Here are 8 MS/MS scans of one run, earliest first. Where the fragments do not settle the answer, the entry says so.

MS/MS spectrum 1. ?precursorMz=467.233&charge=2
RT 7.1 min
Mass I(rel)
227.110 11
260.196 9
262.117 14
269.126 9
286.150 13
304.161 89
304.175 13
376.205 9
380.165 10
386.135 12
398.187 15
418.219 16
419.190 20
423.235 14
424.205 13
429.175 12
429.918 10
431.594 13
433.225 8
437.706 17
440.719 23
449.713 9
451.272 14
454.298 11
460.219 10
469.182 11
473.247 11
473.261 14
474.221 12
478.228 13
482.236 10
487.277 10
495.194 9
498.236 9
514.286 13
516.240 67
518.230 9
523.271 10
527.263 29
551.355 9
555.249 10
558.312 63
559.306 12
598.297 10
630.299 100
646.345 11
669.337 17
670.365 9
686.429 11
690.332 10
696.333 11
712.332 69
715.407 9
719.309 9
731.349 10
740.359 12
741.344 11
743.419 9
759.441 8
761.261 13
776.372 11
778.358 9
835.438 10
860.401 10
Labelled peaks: 262.117 b3+ | 286.150 y2-H2O+ | 304.161 y2+ | 418.219 b4+ | 419.190 y3+ | 498.236 y4-H2O+ | 516.240 y4+ | 630.299 b6+ | 712.332 y6-NH3+
ID: GFGRPDER, 50%; or other, 50%

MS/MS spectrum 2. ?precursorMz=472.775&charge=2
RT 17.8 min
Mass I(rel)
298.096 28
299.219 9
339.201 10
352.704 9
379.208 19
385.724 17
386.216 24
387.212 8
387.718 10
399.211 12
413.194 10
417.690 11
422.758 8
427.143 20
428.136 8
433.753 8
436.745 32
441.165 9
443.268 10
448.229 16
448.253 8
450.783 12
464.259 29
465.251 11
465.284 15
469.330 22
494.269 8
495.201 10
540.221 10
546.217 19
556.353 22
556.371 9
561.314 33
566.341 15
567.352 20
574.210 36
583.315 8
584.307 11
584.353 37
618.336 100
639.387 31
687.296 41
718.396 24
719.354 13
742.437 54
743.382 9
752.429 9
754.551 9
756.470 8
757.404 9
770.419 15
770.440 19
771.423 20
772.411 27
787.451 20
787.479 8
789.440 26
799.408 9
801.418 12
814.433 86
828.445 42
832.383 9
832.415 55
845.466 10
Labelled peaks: 299.219 a3+ | 379.208 y6-NH3++ | 385.724 b7++ | 387.718 y6++ | 448.229 y3+ | 464.259 p-NH3++ | 556.353 a6+ | 561.314 y4+ | 566.341 b6-H2O+ | 584.353 b6+ | 618.336 y5+ | 742.437 a7+ | 752.429 b7-H2O+ | 757.404 y6-NH3+ | 770.440 b7+ | 828.445 y7-NH3+ | 845.466 y7+
ID: VARGLSWR, 98%
Molecular formula: C42H69N15O10
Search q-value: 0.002

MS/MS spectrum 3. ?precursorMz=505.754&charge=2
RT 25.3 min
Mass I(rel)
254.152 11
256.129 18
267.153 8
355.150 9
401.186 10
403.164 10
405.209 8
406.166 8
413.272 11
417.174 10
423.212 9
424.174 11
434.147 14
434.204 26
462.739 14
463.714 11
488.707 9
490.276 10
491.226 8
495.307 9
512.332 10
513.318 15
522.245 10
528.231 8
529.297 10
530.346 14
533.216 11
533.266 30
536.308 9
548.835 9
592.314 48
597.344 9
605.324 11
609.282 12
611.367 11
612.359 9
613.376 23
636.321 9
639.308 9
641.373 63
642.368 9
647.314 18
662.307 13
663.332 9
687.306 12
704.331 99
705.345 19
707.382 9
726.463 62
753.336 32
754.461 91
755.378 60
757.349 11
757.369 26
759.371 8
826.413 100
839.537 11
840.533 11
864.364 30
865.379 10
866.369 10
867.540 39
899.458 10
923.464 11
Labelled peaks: 256.129 b3+ | 401.186 b4-H2O+ | 592.314 y5+ | 755.378 y6+ | 826.413 y7+ | 923.464 y8+
ID: SPAYSMLNK, 70%; or other, 30%

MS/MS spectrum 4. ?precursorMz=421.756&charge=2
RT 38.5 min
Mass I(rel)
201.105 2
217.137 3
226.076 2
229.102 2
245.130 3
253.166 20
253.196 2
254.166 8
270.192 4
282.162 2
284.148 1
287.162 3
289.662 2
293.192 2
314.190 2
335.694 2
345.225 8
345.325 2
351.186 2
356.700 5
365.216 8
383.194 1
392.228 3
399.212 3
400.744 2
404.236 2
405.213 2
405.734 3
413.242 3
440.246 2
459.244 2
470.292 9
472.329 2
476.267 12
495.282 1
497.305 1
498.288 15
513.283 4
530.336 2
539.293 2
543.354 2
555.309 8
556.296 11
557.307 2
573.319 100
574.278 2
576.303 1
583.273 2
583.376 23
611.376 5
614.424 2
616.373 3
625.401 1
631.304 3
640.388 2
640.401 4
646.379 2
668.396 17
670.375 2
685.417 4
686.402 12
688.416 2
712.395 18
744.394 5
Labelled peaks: 253.166 b2-NH3+ | 270.192 b2+ | 287.162 y5++ | 413.242 p-NH3++ | 459.244 y4-NH3+ | 476.267 y4+ | 556.296 y5-NH3+ | 573.319 y5+ | 640.401 a6+ | 668.396 b6+ | 686.402 y6+
ID: RIPLGMR, 25%; or other, 75%

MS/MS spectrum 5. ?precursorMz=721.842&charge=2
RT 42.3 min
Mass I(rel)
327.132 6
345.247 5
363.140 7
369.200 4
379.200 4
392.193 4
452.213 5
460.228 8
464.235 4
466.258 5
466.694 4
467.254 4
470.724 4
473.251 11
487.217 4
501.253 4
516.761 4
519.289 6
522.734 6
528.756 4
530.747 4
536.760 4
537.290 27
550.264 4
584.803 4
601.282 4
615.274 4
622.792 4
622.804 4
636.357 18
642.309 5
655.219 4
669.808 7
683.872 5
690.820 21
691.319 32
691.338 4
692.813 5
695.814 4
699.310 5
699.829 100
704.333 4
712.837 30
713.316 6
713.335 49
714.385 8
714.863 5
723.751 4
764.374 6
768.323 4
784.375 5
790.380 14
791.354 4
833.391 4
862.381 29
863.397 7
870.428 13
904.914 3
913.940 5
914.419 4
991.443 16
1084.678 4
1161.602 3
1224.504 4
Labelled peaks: none
ID: unknown

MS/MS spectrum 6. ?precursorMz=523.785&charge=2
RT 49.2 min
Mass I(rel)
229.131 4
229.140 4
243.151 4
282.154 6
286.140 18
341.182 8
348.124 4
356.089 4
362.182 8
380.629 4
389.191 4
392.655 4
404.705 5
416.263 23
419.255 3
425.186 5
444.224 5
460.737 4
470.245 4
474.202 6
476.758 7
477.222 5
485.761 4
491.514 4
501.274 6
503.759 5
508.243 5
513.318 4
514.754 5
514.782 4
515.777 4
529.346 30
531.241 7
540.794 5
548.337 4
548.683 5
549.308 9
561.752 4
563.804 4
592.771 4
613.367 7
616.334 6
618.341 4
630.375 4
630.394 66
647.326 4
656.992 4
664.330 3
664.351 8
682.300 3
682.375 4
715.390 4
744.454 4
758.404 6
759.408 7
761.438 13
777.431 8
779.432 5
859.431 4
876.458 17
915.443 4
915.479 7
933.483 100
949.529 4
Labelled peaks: 229.131 y2-NH3+ | 286.140 b3+ | 348.124 int(DMT) | 416.263 y4+ | 514.782 p-H2O++ | 529.346 y5+ | 613.367 y6-NH3+ | 630.394 y6+ | 761.438 y7+ | 859.431 y8-NH3+ | 876.458 y8+ | 915.479 y9-H2O+ | 933.483 y9+
ID: IGDMTLGLAR, 98%
Molecular formula: C44H79N13O14S
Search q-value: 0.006

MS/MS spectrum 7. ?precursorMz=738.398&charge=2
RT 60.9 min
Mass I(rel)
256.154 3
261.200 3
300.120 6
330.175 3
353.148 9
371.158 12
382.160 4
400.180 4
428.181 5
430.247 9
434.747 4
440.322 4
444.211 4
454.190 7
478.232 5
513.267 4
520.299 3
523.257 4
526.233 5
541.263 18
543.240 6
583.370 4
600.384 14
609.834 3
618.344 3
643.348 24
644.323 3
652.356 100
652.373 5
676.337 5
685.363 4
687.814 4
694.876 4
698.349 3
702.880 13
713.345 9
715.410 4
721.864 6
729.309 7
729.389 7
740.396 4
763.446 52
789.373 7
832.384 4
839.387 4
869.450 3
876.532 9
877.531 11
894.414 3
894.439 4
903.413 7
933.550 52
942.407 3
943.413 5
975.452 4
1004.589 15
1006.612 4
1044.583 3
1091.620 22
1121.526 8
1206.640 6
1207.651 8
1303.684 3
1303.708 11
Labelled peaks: 430.247 y8-NH3++ | 454.190 b5-H2O+ | 543.240 b6+ | 685.363 a8+ | 702.880 y14++ | 713.345 b8+ | 729.389 p-H2O++ | 763.446 y7+ | 876.532 y8+ | 933.550 y9+ | 1004.589 y10+
ID: AAAEEAGIGFIEAVK, 60%; or other, 40%

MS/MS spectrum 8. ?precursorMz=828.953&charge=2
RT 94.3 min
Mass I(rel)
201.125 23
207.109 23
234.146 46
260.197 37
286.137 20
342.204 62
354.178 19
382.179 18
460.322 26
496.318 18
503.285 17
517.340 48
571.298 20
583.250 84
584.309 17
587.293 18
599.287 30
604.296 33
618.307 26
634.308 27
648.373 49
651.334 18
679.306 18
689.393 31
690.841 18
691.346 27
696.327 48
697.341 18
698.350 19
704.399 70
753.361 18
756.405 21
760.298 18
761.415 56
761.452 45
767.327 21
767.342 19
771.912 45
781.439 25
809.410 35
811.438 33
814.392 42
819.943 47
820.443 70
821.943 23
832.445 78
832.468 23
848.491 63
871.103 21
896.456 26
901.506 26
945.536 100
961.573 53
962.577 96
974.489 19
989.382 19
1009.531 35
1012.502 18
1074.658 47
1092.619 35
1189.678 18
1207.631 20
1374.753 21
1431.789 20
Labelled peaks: none
ID: no confident match

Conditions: Sample organism: Adineta vaga. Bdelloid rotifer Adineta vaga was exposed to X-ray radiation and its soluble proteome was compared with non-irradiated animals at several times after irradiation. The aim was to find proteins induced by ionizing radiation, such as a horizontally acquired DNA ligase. Sample details: material: whole animal soluble protein extract. Peptides were generated by digestion with trypsin. Mass spectrometer used: timsTOF Pro.